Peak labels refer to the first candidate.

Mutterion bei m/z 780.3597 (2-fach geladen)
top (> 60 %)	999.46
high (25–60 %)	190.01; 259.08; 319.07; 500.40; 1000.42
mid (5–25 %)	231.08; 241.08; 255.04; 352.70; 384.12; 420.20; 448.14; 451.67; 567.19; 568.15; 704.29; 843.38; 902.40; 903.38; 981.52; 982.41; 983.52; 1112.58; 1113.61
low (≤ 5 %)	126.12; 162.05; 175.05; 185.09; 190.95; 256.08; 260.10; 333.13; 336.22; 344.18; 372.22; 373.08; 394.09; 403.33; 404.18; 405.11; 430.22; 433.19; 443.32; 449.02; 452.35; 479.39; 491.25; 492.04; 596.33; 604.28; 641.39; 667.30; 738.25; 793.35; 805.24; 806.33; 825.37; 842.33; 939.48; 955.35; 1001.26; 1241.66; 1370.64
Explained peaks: 175.05 y1 +R, 333.13 y3 +AS, 404.18 y4 +A, 567.19 y5 +Y, 704.29 y6 +H, 352.70 y6++, 403.33 y7++ +T, 902.40 y8 +P, 451.67 y8++, 999.46 y9 +P, 500.40 y9++, 1112.58 y10 +I, 1241.66 y11 +E, 1370.64 y12 +E, 190.01 b1 +[+42.0106]-M[+15.9949], 319.07 b2 +E, 448.14 b3 +E, 981.52 y9-H2O, 982.41 y9-NH3, 430.22 b3-H2O, 162.05 a1, 420.20 a3, 449.02 b3 M+1, 903.38 y8 M+1, 983.52 y9-NH3 M+1, 1000.42 y9 M+1, 1113.61 y10 M+1
Rank 1: [+42.0106]-M[+15.9949]EEIPPTHYAASR 99%
Chemical formula: C67H102N18O23S | Mass error: -2.4 ppm | Share of listed intensity explained: 72% | Cleavages seen: 11 of 12 | Source protein: Latexin (Lxn, Q64361) | Measured neutral mass: 1558.705 Da | Residues the ladder does not order: A11-S12

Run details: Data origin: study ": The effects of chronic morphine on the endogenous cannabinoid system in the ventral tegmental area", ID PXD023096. Sample from Rattus norvegicus. The sample: strain: Sprague Dawley; material: ventral tegmental area tissue; extract: RIPA lysate, SDS-PAGE in-gel trypsin digest. Data acquired on Orbitrap Fusion Lumos. Low-resolution MS/MS; allow 0.5 m/z on fragment masses.